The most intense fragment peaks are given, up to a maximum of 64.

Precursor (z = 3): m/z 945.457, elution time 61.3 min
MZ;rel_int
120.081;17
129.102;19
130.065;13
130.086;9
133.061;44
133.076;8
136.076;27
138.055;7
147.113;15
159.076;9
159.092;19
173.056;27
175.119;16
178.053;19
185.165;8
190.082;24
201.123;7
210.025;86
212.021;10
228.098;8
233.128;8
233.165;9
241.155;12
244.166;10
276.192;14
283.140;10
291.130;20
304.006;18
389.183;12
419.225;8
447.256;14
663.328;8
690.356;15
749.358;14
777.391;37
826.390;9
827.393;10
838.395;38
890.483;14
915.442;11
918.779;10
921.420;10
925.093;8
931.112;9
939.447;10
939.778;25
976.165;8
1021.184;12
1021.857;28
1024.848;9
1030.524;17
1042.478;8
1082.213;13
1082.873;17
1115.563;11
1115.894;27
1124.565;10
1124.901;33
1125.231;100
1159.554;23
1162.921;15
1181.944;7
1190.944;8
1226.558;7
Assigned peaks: 175.119 is y1 +R, 827.393 is y15^2, 233.165 is a2, 939.447 is parent-H2O^3, 939.778 is parent-NH3^3, 120.081 is imm(F)
ID: FLC(cam)EALGRPDGNLQSLNLSGC(cam)SFTR plus a sodium ion in place of a proton (+21.982 Da), site not determined (0.35); else something else (0.65)
Neutral mass: 2833.349 Da

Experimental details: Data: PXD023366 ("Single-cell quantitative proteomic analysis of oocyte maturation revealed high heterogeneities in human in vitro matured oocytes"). The sample was obtained from Homo sapiens. Sample conditions: material: oocyte (single cell); time: metaphase II; treatment: in vivo maturation. Proteins were proteolysed with trypsin. Tandem mass spectra were obtained on Q Exactive HF by means of HCD fragmentation.